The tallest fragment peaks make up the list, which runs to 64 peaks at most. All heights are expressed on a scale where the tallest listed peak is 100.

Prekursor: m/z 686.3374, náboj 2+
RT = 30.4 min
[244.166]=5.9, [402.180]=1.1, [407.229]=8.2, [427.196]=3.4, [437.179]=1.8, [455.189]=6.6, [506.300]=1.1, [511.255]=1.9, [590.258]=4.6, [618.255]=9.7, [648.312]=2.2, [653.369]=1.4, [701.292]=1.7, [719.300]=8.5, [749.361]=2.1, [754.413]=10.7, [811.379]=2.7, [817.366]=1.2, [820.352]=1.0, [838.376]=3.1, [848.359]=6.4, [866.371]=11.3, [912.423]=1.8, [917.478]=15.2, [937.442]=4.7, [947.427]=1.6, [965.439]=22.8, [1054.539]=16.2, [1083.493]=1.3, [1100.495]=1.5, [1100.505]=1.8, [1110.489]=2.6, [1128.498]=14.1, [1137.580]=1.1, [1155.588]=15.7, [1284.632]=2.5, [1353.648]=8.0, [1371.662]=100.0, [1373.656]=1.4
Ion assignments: 244.166 is y2; 402.180 is THY internal; 407.229 is y3; 427.196 is a4; 437.179 is b4-H2O; 455.189 is b4; 506.300 is y4; 511.255 is YTFV internal; 590.258 is a5; 618.255 is b5; 653.369 is y5; 701.292 is b6-H2O; 719.300 is b6; 754.413 is y6; 838.376 is a7; 848.359 is b7-H2O; 866.371 is b7; 917.478 is y7; 937.442 is a8; 947.427 is b8-H2O; 965.439 is b8; 1054.539 is y8; 1100.505 is a9; 1110.489 is b9-H2O; 1128.498 is b9; 1137.580 is y9-H2O; 1155.588 is y9; 1284.632 is y10; 1371.662 is parent
Interpretation: SETHYTFVYPK
Assignment confidence: high, 99%
Calculated monoisotopic mass: 1370.6507 Da
Observed mass: 1370.660 Da
Order not fixed by the main ion series: P10-K11

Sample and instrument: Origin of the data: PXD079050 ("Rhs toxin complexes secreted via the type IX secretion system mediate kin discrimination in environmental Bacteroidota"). The sample originates from Chryseobacterium nematophagum. The digestion used trypsin. Source instrument: timsTOF HT.